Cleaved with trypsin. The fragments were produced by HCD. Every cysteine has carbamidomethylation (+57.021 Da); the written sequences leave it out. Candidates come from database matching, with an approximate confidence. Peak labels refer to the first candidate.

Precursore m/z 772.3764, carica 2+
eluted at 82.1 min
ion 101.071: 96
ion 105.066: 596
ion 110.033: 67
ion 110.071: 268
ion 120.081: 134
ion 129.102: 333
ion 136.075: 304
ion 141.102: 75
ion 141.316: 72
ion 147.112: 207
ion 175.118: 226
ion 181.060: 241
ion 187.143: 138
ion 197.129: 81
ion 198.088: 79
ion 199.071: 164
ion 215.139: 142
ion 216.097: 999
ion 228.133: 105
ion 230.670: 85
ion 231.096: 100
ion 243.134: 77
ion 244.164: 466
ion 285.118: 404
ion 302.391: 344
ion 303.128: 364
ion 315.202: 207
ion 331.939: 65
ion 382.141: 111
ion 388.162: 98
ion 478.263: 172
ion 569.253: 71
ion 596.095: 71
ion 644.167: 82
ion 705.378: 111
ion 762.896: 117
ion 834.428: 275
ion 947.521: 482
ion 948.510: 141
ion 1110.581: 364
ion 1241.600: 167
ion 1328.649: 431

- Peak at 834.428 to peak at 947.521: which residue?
  That is a gap of 113.093, so it matches leucine or isoleucine (L/I) (residue mass 113.084).

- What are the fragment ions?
  y1 +K	147.11
y2 +P	244.16
y3 +A	315.20
y4 +Y	478.26
y6 +VQ	705.38
y7 +E	834.43
y8 +L	947.52
y9 +Y	1110.58
y10 +M	1241.60
y11 +S	1328.65
b2 +SQ	216.10
b3 +S	303.13
y1-H2O	129.10
b2-H2O	198.09
b2-NH3	199.07
b3-H2O	285.12
LE-CO internal	215.14
VQ internal	228.13
LE internal	243.13
SMY internal	382.14
immonium Q	101.07
immonium Y	136.08
y8 isotope	948.51

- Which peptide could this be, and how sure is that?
  * SQSMYLEVQYAPK [confident, 99%]

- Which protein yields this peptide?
  Neural cell adhesion molecule 1 (Ncam1, P13596, Rattus norvegicus), residues 406 to 418; the same sequence is also encoded elsewhere (other genes: 1).